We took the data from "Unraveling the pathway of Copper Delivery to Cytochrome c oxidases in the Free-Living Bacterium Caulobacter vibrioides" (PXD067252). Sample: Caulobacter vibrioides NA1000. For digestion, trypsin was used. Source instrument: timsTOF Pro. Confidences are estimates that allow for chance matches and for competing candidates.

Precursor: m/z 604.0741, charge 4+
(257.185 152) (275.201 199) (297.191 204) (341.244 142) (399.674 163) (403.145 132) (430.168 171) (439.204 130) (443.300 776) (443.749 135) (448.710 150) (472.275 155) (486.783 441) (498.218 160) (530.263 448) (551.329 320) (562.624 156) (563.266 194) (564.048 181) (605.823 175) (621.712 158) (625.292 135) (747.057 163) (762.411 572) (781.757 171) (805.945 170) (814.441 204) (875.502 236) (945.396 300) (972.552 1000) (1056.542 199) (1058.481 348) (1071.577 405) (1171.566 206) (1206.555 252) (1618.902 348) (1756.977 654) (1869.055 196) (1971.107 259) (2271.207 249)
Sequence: AADGETLHYEILKPIGFDPAKK [probable, 90%]
Theoretical neutral mass: 2412.2689 Da | Bonds covered: 7 of 21 | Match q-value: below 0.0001 | Taxon: Caulobacter vibrioides | Measured neutral mass: 2412.267 Da | Order taken from the database: D3-T6, L7-H8, Y9-K13, G16-D18, P19-K22
Assigned peaks: 297.19 -> internal-PAK | 403.15 -> internal-DGET | 443.30 -> y4 | 486.78 -> y9^2 | 530.26 -> internal-PIGFD | 762.41 -> y7 | 875.50 -> y8 | 972.55 -> y9 | 1618.90 -> y14 | 1869.06 -> y16 | 2271.21 -> y20